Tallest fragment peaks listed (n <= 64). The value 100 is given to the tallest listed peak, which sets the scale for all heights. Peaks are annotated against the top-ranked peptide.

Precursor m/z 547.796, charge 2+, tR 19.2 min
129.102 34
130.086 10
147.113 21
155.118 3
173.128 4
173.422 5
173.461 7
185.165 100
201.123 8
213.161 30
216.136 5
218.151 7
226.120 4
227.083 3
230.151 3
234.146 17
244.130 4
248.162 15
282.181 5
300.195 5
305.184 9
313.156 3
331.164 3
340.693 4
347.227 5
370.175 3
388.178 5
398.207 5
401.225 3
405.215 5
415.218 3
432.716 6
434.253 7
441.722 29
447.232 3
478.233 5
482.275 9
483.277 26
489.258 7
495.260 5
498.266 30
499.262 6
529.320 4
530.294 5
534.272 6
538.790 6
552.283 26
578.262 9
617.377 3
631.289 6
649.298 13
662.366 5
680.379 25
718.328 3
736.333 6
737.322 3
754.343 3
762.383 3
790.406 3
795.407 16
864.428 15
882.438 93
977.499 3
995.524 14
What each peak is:
ion	m/z
y1-H2O	129.102
y1-NH3	130.086
y1	147.113
int(LS-CO)	173.128
a2	185.165
int(LS)	201.123
b2	213.161
y2-H2O	216.136
y2	234.146
int(DK)	244.130
b3-H2O	282.181
b3	300.195
y3	305.184
int(SDK-H2O)	313.156
int(SDK)	331.164
y6 2+	340.693
y7 2+	398.207
b4	415.218
y8-H2O 2+	432.716
y8 2+	441.722
y4-NH3	478.233
y9-H2O 2+	489.258
y4	495.260
y9 2+	498.266
y5-H2O	534.272
parent-H2O 2+	538.790
y5	552.283
y6-H2O	662.366
y6	680.379
y7	795.407
y8-H2O	864.428
y8	882.438
y9	995.524
Potential peptides: {"VLSDKGW(+3.99)ASK": "90%"}
Modifications: oxidation to kynurenine on W7 | Molecular formula: C48H79N13O16 | Calculated monoisotopic mass: 1093.5768 Da | Share of listed intensity explained: 75% | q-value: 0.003 | Protein match: Elongation factor Tu (tuf, Q8R603) | Taxon: Fusobacterium nucleatum | Precursor neutral mass: 1093.577 Da

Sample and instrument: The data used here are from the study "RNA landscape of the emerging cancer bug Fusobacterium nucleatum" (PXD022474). Source organism: Fusobacterium nucleatum subsp. nucleatum ATCC 23726. Conditions of this sample: strain: ATCC 23726. Peptides were produced with trypsin as the protease. Instrument: Orbitrap Fusion (fragmentation by HCD).